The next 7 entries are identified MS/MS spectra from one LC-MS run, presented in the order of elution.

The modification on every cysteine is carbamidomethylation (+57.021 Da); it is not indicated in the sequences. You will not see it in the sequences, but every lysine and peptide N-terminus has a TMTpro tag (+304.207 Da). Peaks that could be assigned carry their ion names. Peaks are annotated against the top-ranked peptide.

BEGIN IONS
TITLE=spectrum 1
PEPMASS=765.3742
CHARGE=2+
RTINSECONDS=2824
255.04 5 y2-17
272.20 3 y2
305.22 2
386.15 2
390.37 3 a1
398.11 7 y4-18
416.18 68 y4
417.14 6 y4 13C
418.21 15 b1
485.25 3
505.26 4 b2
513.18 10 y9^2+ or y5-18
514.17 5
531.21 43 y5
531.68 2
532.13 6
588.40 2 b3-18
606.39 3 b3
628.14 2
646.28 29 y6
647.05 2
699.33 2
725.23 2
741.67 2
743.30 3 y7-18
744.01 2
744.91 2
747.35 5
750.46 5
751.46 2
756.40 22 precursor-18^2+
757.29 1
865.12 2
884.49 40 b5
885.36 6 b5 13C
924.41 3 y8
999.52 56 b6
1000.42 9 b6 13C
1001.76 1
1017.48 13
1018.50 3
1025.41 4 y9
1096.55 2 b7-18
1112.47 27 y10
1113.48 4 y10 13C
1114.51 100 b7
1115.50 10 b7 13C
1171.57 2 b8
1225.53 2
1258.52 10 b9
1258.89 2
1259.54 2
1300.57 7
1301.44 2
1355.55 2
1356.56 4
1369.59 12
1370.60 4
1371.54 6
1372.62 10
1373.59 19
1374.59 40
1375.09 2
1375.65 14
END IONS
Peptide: ISTYDDN[Deamidated]GSPR (prob. 0.98)
Elemental formula: C58[13C]7H101N15[15N]2O25
Calculated mass: 1528.7330 Da
Protein match: cAMP-binding proteins-catabolite gene activator and regulatory subunit of cAMP-dependent protein kinase (KY5_2744, A0A291Q809)
Protein positions: 62-72

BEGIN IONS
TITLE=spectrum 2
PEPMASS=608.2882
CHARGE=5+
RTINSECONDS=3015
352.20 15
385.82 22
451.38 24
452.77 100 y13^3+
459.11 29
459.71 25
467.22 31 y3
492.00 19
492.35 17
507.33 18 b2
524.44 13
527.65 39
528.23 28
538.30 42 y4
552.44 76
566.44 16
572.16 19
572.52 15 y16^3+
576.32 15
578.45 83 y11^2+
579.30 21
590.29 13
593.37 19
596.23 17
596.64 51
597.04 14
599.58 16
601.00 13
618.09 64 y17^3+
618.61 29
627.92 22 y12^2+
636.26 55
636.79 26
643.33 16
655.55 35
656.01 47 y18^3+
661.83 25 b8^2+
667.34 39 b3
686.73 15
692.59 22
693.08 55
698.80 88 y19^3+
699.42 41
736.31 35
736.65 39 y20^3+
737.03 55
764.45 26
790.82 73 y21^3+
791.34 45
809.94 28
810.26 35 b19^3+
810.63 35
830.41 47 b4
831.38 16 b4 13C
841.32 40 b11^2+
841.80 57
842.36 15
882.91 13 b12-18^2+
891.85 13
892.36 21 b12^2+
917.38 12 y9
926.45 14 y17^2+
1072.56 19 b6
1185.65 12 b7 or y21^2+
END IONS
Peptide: TTCYIEIHEDDTVTHGGGHAAYER with an M+1 precursor (prob. 0.99)
Elemental formula: C123[13C]7H195N35[15N]2O45S
Calculated mass: 3035.4004 Da
Protein match: Uncharacterized protein (KY5_6476c, A0A291QJ32)
Protein positions: 19-42

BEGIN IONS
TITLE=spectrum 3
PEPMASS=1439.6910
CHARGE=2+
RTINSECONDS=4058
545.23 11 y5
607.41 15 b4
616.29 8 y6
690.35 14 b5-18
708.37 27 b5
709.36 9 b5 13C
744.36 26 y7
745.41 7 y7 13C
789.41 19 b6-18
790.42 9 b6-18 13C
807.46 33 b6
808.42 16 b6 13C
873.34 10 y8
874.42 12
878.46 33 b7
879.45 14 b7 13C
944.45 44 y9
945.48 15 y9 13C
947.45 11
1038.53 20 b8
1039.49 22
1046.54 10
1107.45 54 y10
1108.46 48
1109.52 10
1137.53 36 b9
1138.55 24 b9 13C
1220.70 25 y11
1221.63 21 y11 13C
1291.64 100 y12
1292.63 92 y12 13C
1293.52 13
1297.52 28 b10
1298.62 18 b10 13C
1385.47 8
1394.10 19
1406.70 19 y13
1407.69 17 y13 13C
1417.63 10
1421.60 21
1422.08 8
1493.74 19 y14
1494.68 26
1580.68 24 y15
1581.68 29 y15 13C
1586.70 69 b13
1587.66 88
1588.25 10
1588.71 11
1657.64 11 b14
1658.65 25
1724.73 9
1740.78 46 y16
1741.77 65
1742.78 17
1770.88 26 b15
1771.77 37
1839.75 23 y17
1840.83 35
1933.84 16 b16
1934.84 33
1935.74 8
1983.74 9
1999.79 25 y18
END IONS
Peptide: SSGATVACVCSSDALYAEQAEAVAR with an M+1 precursor (prob. 0.98)
Elemental formula: C112[13C]7H194N32[15N]2O44S2
Calculated mass: 2876.3605 Da
Protein match: Methylmalonyl-CoA mutase (KY5_0405, A0A291Q1M1)
Protein positions: 546-570

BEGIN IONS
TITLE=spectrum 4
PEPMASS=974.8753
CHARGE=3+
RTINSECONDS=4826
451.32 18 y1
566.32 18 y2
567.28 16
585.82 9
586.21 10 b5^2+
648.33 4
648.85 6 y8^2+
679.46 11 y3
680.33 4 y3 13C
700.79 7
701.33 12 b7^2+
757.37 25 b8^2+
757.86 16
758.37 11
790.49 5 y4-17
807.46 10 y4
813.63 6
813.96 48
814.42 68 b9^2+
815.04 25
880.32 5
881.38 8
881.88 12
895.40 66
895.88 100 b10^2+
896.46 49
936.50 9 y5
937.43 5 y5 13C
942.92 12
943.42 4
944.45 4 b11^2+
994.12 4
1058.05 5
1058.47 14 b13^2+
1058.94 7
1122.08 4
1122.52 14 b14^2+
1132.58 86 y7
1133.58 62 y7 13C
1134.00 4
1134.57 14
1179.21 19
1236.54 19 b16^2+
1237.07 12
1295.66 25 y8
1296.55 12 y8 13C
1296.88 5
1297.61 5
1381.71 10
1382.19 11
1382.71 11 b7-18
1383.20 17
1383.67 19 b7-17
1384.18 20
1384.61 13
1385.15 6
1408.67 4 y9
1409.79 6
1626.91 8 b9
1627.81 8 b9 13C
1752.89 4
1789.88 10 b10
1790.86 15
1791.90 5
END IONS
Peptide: TGCKDTELLYPVEQLDK with an M+1 precursor (prob. 0.95)
Elemental formula: C111[13C]21H216N24[15N]6O40S
Calculated mass: 2920.6037 Da
Protein match: Putative secreted protein (KY5_6592c, A0A291QIJ2)
Protein positions: 100-116

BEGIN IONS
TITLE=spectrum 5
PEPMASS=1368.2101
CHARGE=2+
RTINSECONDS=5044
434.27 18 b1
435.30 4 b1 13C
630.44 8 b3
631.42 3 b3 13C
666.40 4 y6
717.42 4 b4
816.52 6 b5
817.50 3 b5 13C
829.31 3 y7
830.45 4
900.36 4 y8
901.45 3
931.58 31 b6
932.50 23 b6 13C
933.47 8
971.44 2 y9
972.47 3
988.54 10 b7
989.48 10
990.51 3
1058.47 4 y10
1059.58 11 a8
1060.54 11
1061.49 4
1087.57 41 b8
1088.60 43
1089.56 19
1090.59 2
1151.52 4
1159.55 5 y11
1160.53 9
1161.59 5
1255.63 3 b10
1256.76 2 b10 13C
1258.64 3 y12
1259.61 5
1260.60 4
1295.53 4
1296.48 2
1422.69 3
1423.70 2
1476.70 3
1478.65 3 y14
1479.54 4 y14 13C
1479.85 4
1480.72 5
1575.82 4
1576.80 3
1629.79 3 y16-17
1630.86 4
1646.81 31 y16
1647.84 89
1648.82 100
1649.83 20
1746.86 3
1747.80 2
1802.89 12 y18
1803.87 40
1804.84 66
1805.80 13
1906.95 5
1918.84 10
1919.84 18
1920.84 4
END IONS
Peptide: EPVSVDGVPAGYVTSAAYGYTLGR with an M+2 precursor (prob. 0.99)
Elemental formula: C117[13C]7H190N28[15N]2O39
Calculated mass: 2732.3982 Da
Protein match: Dimethylglycine oxidase (KY5_1140, A0A291Q3R3)
Protein positions: 750-773

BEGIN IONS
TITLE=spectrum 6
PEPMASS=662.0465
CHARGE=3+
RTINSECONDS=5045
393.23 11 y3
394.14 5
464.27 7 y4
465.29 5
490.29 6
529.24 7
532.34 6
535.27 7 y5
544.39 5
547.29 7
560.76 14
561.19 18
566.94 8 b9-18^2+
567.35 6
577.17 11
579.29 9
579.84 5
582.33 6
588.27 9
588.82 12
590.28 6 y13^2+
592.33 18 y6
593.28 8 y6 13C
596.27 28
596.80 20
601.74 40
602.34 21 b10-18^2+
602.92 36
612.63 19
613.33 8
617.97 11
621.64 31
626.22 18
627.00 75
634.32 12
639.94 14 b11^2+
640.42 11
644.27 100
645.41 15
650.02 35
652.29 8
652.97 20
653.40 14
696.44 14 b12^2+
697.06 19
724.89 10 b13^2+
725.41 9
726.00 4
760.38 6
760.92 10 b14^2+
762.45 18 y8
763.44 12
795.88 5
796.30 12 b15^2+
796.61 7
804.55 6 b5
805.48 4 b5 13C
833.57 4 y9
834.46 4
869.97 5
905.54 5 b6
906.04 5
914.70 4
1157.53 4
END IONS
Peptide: TTALITGSTAGIGAAFAR with an M+1 precursor (prob. 0.90)
Elemental formula: C81[13C]7H148N22[15N]2O27
Calculated mass: 1982.1121 Da
Protein match: Putative dehydrogenase (KY5_4852c, A0A291QDI8)
Protein positions: 2-19

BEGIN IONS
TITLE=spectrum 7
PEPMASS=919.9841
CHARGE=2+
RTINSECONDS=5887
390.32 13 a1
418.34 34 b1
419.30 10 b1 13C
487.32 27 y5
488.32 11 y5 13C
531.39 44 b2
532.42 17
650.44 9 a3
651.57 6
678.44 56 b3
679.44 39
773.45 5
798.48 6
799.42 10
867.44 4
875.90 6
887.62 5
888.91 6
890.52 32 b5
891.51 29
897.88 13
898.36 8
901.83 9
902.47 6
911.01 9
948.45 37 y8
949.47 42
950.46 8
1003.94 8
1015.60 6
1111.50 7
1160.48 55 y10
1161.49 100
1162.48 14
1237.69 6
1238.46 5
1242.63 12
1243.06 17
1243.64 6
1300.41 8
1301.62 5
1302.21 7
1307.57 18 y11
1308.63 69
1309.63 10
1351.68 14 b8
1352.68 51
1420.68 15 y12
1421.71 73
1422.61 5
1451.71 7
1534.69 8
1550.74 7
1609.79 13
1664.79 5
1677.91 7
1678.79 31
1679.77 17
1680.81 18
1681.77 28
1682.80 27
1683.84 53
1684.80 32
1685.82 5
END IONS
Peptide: LLFPDCWDVVGGR with an M+1 precursor (prob. 0.99)
Elemental formula: C78[13C]7H129N19[15N]2O22S
Calculated mass: 1836.9517 Da
Protein match: NTP pyrophosphohydrolase (KY5_1067, A0A291Q3M0)
Protein positions: 44-56

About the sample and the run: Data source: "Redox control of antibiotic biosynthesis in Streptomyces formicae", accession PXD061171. Sample from Streptomyces formicae. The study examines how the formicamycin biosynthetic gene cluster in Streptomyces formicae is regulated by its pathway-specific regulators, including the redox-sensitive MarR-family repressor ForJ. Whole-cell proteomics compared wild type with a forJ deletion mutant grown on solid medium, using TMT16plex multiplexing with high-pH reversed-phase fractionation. Recorded for this sample: material: whole-cell biomass; medium: SFM agar; time: 5 days growth. Proteins were cut into peptides with trypsin. Run on Orbitrap Eclipse, fragmented with CID. The fragment scans are low resolution (about ±0.5 m/z).